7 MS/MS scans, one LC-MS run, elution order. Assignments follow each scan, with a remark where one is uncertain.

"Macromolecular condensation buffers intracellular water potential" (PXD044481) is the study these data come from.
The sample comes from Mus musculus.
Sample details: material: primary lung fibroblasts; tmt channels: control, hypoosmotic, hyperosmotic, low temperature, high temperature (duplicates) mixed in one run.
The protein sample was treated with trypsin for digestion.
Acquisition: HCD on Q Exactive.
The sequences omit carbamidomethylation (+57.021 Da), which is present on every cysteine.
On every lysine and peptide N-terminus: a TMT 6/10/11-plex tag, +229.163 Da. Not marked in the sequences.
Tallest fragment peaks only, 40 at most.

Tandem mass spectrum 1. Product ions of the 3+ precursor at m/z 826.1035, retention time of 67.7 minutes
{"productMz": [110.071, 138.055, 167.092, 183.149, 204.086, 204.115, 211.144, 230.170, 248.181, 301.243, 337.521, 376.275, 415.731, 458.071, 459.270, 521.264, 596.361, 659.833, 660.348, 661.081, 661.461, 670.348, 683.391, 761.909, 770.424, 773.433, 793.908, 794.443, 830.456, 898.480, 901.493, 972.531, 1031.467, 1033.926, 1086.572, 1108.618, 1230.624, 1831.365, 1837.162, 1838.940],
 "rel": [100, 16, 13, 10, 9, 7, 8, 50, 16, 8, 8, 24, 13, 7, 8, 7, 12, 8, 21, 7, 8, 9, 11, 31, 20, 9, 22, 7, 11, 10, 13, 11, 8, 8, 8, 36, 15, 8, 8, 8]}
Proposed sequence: SASGQLGAANSGHPLQSSGYK via the M+1 peak, 0.99
Chemical formula: C100[13C]8H173N29[15N]2O35
Matched intensity: 60%
Protein match: Zinc finger protein 185 (Zfp185, G5E8W8)
Residues: 114-134
Measured neutral mass: 2475.289 Da (M+1 peak)
What each peak is: {"110.071": "Imm-H", "183.149": "PL-CO internal", "211.144": "PL internal", "230.170": "whole tag", "376.275": "y1", "596.361": "y3", "660.348": "b5", "683.391": "y4", "770.424": "y5", "773.433": "b6", "830.456": "b7", "898.480": "y6", "901.493": "b8", "972.531": "b9", "1086.572": "b10", "1108.618": "y8", "1230.624": "b12"}

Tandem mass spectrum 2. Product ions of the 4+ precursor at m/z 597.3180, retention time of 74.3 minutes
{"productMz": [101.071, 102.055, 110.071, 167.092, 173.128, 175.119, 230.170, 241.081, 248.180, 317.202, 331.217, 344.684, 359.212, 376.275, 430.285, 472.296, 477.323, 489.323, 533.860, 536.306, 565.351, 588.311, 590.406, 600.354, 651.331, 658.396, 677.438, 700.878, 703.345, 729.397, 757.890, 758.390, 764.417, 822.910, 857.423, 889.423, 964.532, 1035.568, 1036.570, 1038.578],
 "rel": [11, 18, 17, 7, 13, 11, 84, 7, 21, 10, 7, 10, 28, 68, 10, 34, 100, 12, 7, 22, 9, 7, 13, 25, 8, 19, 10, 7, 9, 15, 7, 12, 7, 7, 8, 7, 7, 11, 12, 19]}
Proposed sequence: ELQEM[+15.9949]DKDDESLTK via the M+2 peak, 0.99
Chemical formula: C92[13C]12H173N20[15N]3O37S
Matched intensity: 59%
Protein match: Rho GDP-dissociation inhibitor 2 (Arhgdib, Q61599)
Residues: 33-46
Measured neutral mass: 2385.243 Da (M+2 peak)
What each peak is: {"101.071": "Imm-Q", "102.055": "Imm-E", "230.170": "whole tag", "331.217": "a1", "359.212": "b1", "376.275": "y1", "472.296": "b2", "477.323": "y2", "590.406": "y3", "600.354": "b3", "677.438": "y4", "703.345": "DKDD internal", "729.397": "b4"}

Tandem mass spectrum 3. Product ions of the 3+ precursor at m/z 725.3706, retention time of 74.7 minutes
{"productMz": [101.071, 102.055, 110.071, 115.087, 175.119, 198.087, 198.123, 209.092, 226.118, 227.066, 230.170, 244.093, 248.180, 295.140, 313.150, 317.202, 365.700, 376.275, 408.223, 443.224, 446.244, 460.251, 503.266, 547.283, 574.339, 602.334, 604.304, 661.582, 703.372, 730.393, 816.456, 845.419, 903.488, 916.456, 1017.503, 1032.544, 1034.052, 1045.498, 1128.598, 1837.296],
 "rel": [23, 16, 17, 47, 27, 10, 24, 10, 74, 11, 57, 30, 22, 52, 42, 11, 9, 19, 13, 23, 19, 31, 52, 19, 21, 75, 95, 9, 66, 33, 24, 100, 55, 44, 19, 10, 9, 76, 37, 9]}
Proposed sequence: SEGVQDAEPQSLVGSPSTR via the M+1 peak, 0.99
Chemical formula: C87[13C]4H150N25[15N]O35
Matched intensity: 85%
Protein match: Rho guanine nucleotide exchange factor 12 (Arhgef12, Q8R4H2)
Residues: 327-345
Measured neutral mass: 2173.090 Da (M+1 peak)
What each peak is: {"101.071": "Imm-Q", "102.055": "Imm-E", "175.119": "y1", "198.123": "PQ-CO internal", "226.118": "PQ internal", "230.170": "whole tag", "244.093": "QD internal", "295.140": "PQS-H2O internal", "313.150": "PQS internal", "317.202": "b1", "443.224": "y4-NH3", "446.244": "b2", "460.251": "y4", "503.266": "b3", "547.283": "y5", "574.339": "a4", "602.334": "b4", "604.304": "y6", "703.372": "y7", "730.393": "b5", "816.456": "y8", "845.419": "b6", "903.488": "y9", "916.456": "b7", "1017.503": "a8", "1045.498": "b8", "1128.598": "y11"}

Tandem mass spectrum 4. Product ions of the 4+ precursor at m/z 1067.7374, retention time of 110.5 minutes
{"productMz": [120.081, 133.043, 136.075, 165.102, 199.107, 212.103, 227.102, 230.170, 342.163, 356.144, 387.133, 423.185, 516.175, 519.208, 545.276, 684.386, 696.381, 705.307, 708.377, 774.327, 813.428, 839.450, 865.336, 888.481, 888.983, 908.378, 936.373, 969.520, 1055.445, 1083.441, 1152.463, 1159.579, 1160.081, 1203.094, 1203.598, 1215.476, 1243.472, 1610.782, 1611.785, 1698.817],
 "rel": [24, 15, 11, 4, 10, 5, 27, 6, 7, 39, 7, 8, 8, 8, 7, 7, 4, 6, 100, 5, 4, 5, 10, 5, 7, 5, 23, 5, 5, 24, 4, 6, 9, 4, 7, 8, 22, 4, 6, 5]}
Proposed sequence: EGECCAFCPEEYVSPNSEDVGVEGPKGDPGPQGPR via the M+3 peak, 0.90
Chemical formula: C174[13C]8H276N46[15N]2O64S3
Matched intensity: 87%
Protein match: Collagen alpha-1(I) chain (Col1a1, P11087)
Residues: 79-113
Measured neutral mass: 4266.920 Da (M+3 peak)
What each peak is: {"120.081": "Imm-F", "133.043": "Imm-C(cam)", "136.075": "Imm-Y", "165.102": "y3²⁺", "199.107": "PE-CO internal", "212.103": "PN internal", "227.102": "PE internal", "230.170": "whole tag", "356.144": "PEE internal", "387.133": "CPE internal", "516.175": "CPEE internal", "519.208": "PEEY internal", "545.276": "b3", "696.381": "y12²⁺", "705.307": "b4", "708.377": "y7", "865.336": "b5", "888.481": "y16²⁺", "888.983": "y16²⁺ isotope", "908.378": "a6", "936.373": "b6", "1055.445": "a7", "1083.441": "b7", "1159.579": "y21²⁺", "1160.081": "y21²⁺ isotope", "1203.094": "y22²⁺", "1203.598": "y22²⁺ isotope", "1215.476": "a8", "1243.472": "b8"}

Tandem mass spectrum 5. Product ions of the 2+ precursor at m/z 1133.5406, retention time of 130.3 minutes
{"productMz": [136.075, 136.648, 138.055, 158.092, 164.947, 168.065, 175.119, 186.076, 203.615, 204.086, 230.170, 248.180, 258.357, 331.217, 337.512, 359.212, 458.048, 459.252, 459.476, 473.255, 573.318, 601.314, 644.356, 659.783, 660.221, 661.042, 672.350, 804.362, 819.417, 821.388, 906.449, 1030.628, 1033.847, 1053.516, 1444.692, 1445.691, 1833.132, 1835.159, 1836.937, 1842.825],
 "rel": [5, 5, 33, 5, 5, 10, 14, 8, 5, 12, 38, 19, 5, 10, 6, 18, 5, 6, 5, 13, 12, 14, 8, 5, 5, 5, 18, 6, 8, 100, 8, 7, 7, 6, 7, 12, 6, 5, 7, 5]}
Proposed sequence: ENQAFSFLYDPNSQGYR via the M+1 peak, 0.99
Chemical formula: C99[13C]4H146N25[15N]O32
Matched intensity: 63%
Protein match: SURP and G-patch domain-containing protein 1 (Sugp1, Q8CH02)
Residues: 287-303
Measured neutral mass: 2265.067 Da (M+1 peak)
What each peak is: {"136.075": "Imm-Y", "158.092": "y1-NH3", "175.119": "y1", "230.170": "whole tag", "331.217": "a1", "359.212": "b1", "473.255": "b2", "573.318": "a3", "601.314": "b3", "644.356": "a4", "672.350": "b4", "804.362": "y7-NH3", "819.417": "b5", "821.388": "y7", "906.449": "b6", "1053.516": "b7", "1444.692": "b10", "1445.691": "b10 isotope"}

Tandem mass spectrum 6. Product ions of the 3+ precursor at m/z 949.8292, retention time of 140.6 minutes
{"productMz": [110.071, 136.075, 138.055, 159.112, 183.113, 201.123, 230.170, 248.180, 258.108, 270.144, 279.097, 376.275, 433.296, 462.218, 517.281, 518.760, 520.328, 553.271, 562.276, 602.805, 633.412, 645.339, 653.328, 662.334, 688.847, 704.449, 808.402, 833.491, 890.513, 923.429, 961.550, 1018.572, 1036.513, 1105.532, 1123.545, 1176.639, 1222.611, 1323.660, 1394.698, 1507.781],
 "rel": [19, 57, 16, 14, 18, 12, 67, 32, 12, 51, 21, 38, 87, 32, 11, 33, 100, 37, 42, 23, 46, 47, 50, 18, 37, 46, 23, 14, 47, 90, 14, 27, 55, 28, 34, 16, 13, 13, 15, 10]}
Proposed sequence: EGTQYDLSVTALYASGAGEALSGK via the M+1 peak, 0.99
Chemical formula: C119[13C]8H202N28[15N]2O43
Matched intensity: 71%
Protein match: Collagen alpha-1(XII) chain (Col12a1, Q60847)
Residues: 875-898
Measured neutral mass: 2846.466 Da (M+1 peak)
What each peak is: {"136.075": "Imm-Y", "183.113": "LS-H2O internal", "201.123": "LS internal", "230.170": "whole tag", "258.108": "AGE internal", "279.097": "YD internal", "376.275": "y1", "433.296": "y2", "517.281": "b3", "520.328": "y3", "633.412": "y4", "645.339": "b4", "704.449": "y5", "808.402": "b5", "833.491": "y6", "890.513": "y7", "923.429": "b6", "961.550": "y8", "1018.572": "y9", "1036.513": "b7", "1105.532": "b8-H2O", "1123.545": "b8", "1176.639": "y11", "1222.611": "b9", "1323.660": "b10", "1394.698": "b11", "1507.781": "b12"}

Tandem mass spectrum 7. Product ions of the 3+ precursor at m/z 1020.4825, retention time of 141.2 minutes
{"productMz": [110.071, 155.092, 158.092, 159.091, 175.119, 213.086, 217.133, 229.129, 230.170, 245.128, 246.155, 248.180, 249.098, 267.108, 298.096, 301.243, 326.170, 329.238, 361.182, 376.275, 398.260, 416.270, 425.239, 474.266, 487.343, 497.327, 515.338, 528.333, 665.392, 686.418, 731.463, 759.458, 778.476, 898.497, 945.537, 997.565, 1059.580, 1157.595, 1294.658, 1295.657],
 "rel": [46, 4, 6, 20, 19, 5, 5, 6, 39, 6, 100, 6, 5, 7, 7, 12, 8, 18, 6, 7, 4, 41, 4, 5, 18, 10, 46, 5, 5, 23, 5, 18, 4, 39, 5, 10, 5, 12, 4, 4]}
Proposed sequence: VSVPFWNGCNEDEHCVPDLVLDAR via the M+2 peak, 0.80; or VSVPFWNGCN[+0.9840]EDEHCVPDLVLDAR via the M+1 peak, 0.15; or VSVPFWN[+0.9840]GCNEDEHCVPDLVLDAR via the M+1 peak, 0.05
Either deamidation, or the instrument picked a heavier isotope.
Protein match: Integrin alpha-11 (Itga11, P61622)
Residues: 773-796
Measured neutral mass: 3058.426 Da (M+2 peak)
What each peak is, assuming the first: {"110.071": "Imm-H", "158.092": "y1-NH3", "159.091": "Imm-W", "175.119": "y1", "213.086": "PD internal", "217.133": "PF-CO internal", "229.129": "y2-NH3", "230.170": "whole tag", "245.128": "PF internal", "246.155": "y2", "249.098": "EH-H2O internal", "267.108": "EH internal", "298.096": "HC internal", "301.243": "a1", "326.170": "PDL internal", "329.238": "b1", "361.182": "y3", "398.260": "b2-H2O", "416.270": "b2", "425.239": "VPDL internal", "474.266": "y4", "487.343": "a3", "497.327": "b3-H2O", "515.338": "b3", "686.418": "y6", "731.463": "a5", "759.458": "b5", "898.497": "y8", "945.537": "b6", "997.565": "y9", "1059.580": "b7", "1157.595": "y10", "1294.658": "y11", "1295.657": "y11 isotope"}